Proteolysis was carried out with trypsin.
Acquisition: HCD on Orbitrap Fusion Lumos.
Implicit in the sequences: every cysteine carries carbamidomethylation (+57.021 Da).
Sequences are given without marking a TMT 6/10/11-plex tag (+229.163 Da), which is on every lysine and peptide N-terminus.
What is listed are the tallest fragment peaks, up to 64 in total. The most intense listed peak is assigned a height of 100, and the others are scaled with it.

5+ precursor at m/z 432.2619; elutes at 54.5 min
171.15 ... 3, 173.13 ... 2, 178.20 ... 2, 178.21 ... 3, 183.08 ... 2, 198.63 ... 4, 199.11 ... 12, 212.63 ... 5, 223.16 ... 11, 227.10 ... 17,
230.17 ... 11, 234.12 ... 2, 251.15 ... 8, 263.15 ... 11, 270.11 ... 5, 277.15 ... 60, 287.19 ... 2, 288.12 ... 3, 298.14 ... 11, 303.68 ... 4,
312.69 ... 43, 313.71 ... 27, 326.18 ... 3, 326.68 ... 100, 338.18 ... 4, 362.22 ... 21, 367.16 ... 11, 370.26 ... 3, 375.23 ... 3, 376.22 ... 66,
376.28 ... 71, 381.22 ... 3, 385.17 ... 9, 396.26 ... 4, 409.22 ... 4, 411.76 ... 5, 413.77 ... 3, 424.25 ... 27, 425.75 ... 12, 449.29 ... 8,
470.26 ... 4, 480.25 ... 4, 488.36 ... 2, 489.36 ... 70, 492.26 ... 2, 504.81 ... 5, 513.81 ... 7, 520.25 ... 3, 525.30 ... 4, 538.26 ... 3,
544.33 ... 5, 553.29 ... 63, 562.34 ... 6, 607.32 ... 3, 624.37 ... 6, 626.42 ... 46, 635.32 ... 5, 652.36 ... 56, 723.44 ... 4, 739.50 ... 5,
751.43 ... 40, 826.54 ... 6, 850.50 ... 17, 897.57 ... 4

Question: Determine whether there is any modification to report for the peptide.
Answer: No reportable modification.

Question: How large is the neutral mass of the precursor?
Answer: (m/z − 1.00728) × 5 = 2156.273 Da.

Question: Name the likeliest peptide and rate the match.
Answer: GHEVVVIAPEASIHIK
Estimated probability: 99%
Could also be: none in contention

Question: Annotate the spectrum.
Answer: int. PE-CO at 199.11, b2++ at 212.63, int. IH-CO at 223.16, int. PE at 227.10, whole tag at 230.17, int. IH at 251.15, int. EAS-H2O at 270.11, b3++ at 277.15, b1 at 287.19, int. EAS at 288.12, int. APE at 298.14, y3++ at 313.71, b4++ at 326.68, int. SIH at 338.18, y4++ at 370.26, y8+++ at 375.23, b5++ at 376.22, y1 at 376.28, int. PEAS at 385.17, a2 at 396.26, int. ASIH at 409.22, y5++ at 413.77, b2 at 424.25, b6++ at 425.75, y6++ at 449.29, y2 at 489.36, y7-H2O++ at 504.81, y7++ at 513.81, a3 at 525.30, b3 at 553.29, y8++ at 562.34, y15+++ at 624.37, y3 at 626.42, int. PEASIH at 635.32, b4 at 652.36, a5 at 723.44, y4 at 739.50, b5 at 751.43, y5 at 826.54, b6 at 850.50, y6 at 897.57

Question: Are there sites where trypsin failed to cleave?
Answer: The peptide contains none.

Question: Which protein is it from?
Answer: UDP-glucuronosyltransferase 1A1 (Ugt1a1, Q63886), residues 56 to 71; it is shared, with other genes numbering 1.

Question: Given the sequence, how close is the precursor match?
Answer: Calculated m/z: 432.2617; error: +0.4 ppm.

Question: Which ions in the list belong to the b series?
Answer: b1, b2, b3, b4, b5 and b6.